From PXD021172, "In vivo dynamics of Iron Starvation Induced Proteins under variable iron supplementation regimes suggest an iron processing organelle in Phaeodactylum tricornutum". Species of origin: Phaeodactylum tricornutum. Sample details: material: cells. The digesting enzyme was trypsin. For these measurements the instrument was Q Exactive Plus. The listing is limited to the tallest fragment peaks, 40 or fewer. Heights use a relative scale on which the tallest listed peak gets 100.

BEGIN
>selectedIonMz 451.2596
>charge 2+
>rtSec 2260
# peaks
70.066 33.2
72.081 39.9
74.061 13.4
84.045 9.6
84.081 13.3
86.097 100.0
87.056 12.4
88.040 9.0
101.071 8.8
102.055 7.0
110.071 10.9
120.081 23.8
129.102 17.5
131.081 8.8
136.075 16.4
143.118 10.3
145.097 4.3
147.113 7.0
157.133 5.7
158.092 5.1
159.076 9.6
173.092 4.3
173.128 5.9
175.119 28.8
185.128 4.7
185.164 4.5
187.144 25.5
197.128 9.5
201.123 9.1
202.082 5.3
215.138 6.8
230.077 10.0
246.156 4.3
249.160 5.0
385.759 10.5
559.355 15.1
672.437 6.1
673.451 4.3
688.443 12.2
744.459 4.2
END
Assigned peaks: y1 +R = 175.119 | y2 +A = 246.156 | y5 +SLI = 559.355 | y6 +L = 672.437 | b2 +ND = 230.077 | y1-NH3 = 158.092 | a1 = 87.056 | a2 = 202.082 | immonium L/I = 86.097 | immonium D = 88.040
Match: NDLSLIAR
Estimated probability: 0.99
Modifications: none
Elemental formula: C38H68N12O13
Share of listed intensity explained: 36%
From protein: Serine/threonine-protein phosphatase (PTTT1_LOCUS15624, A0A8J9X2Q0)
Taxon: Phaeodactylum tricornutum
Precursor neutral mass: 900.505 Da
Residues whose order the peaks leave open: N1-D2, S4-I6